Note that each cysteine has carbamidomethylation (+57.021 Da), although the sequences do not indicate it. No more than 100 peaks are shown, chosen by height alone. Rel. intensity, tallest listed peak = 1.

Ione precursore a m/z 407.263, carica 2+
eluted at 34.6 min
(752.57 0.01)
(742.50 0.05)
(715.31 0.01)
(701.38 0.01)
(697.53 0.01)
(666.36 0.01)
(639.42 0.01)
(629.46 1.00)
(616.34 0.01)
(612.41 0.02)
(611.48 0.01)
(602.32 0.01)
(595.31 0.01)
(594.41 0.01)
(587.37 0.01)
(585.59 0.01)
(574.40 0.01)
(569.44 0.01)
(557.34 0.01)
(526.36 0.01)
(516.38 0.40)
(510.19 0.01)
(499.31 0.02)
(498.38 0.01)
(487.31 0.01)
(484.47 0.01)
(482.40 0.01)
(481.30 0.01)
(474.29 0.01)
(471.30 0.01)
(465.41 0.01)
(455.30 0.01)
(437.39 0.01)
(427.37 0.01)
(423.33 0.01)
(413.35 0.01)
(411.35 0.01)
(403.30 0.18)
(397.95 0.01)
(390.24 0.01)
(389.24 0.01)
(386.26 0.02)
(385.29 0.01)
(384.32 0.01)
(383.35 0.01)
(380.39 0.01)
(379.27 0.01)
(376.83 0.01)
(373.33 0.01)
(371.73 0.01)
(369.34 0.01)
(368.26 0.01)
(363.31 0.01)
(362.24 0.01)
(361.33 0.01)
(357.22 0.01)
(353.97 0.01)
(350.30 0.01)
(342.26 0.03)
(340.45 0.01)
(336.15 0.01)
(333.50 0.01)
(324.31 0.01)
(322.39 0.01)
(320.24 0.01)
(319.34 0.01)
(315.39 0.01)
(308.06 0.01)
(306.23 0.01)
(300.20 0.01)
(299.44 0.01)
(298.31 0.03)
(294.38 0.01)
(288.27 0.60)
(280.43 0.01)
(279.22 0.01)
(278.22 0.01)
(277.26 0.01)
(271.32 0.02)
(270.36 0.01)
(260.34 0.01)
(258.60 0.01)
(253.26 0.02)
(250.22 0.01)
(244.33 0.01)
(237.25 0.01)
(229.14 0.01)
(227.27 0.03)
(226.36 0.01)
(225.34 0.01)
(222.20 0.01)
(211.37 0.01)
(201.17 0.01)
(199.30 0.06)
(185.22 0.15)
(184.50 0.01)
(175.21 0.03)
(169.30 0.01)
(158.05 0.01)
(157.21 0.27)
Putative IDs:
1. ALLLDIR (0.98)
Modifications: none
Elemental formula: C37H68N10O10
Share of listed intensity explained: 86%
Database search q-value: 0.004
Observed mass: 812.511 Da
Stretches of unproven order: none
Annotated peaks: a2 or y1-H2O (157.21), y1 (175.21), b2 (185.22), y2-NH3 (271.32), y2 (288.27), b3 (298.31), y3 (403.30), y4 (516.38), y5-NH3 (612.41), y5 (629.46), y6 (742.50)

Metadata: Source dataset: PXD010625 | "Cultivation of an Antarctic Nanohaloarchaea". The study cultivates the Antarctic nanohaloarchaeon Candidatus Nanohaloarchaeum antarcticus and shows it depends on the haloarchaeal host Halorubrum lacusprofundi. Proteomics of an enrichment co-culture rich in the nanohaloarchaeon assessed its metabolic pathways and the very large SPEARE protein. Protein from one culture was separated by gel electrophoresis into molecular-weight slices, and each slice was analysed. Sample details: run type: fraction series; organism: Candidatus Nanohaloarchaeum antarcticus with Halorubrum lacusprofundi (enrichment co-culture); material: cells (whole cell protein extract); extract: SDS-PAGE gel slice, in-gel trypsin digest; fraction: gel slice 52-95 kDa. Protease used: trypsin. Which instrument? Orbitrap Fusion Lumos. Fragment masses are of low resolution, good to about 0.5 m/z.